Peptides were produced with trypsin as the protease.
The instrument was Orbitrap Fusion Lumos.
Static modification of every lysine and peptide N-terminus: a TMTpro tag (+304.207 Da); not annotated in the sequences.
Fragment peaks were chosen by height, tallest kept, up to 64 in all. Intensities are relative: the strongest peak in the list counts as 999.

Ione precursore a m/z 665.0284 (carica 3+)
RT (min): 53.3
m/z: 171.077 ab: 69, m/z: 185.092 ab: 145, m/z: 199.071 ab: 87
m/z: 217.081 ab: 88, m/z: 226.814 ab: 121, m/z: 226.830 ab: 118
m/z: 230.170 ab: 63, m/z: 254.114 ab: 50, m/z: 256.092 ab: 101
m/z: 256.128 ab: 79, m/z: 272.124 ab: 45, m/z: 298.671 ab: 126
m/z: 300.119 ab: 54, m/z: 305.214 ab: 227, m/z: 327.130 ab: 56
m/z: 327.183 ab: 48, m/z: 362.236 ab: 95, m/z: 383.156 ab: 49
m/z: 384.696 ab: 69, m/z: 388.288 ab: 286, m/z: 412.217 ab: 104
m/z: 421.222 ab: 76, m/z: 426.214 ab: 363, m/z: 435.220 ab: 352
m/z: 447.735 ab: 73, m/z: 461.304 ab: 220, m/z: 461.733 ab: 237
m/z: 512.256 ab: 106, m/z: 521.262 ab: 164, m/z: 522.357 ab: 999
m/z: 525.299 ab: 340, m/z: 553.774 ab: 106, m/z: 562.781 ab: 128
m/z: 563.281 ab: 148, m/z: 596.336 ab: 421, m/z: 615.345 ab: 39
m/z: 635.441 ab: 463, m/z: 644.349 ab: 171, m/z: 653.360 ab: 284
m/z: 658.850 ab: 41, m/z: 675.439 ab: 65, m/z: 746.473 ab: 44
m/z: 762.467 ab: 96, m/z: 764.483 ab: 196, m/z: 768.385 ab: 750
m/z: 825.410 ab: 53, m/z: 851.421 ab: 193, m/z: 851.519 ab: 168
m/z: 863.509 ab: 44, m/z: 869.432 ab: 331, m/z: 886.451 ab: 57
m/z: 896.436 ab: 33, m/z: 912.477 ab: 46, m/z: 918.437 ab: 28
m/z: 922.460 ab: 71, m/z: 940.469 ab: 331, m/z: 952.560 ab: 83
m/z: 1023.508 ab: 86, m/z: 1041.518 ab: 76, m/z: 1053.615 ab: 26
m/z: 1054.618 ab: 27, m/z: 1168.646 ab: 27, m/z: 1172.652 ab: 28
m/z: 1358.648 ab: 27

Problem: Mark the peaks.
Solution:
ion	m/z
y2 +KA	522.357
y3 +I	635.441
y4 +E	764.483
y5 +S	851.519
y6 +T	952.560
y7 +T	1053.615
b1 +G	362.236
b2 +Y	525.299
b3 +A	596.336
b4 +G	653.360
b5 +D	768.385
b6 +T	869.432
b7 +A	940.469
b8 +T	1041.518
b11 +TSE	1358.648
y4-H2O	746.473
b6-H2O	851.421
b7-H2O	922.460
b8-H2O	1023.508
a7	912.477
internal-DT-H2O	199.071
internal-DT	217.081
internal-EIK	675.439
internal-SEIK	762.467
cleaved tag	305.214
y7 M+1	1054.618

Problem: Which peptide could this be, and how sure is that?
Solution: GYAGDTATTSEIKA 99%

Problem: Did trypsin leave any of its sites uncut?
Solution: Missed cleavage count: 1; located after K13.